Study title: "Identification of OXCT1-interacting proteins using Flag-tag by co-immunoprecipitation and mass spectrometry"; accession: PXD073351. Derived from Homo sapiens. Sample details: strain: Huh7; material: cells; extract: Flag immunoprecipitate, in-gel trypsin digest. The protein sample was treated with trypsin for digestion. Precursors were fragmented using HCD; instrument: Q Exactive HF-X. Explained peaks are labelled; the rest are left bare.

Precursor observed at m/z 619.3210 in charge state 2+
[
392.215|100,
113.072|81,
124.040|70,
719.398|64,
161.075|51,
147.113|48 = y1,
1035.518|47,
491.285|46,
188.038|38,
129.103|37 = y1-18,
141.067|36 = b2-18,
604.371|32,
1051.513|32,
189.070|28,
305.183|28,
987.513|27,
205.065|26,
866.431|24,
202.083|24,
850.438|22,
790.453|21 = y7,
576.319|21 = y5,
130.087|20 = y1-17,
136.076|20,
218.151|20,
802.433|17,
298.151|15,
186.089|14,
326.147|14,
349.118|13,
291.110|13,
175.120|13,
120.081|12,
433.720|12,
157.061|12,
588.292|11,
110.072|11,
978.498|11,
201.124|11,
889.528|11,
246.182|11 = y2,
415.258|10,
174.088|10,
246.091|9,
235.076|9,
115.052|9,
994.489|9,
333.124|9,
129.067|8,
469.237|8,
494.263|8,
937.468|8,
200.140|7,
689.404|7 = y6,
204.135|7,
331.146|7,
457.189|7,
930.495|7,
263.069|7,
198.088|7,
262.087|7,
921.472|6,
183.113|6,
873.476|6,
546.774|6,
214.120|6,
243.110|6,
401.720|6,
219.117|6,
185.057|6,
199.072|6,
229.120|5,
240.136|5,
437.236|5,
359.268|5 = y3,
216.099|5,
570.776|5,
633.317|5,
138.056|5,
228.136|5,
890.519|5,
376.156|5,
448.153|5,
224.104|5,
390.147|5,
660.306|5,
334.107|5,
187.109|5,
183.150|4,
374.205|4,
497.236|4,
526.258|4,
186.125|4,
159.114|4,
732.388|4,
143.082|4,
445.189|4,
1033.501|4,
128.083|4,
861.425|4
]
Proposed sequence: GTASMTLGC(cam)LVK, probability 0.90
Intensity explained: 14%
Bond coverage: 6 of 11
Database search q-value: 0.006
Likely co-fragmented peptide: GM(ox)GGAMDLVSSAK, charge 2, m/z 620.29; its peaks: b2 at 205.065, y2 at 218.151, b3 at 262.087, y3 at 305.183, b5 at 390.147, y4 at 392.215, y5 at 491.285, y6 at 604.371, y7 at 719.398, y8 at 850.438, y9 at 921.472, y10 at 978.498, y11 at 1035.518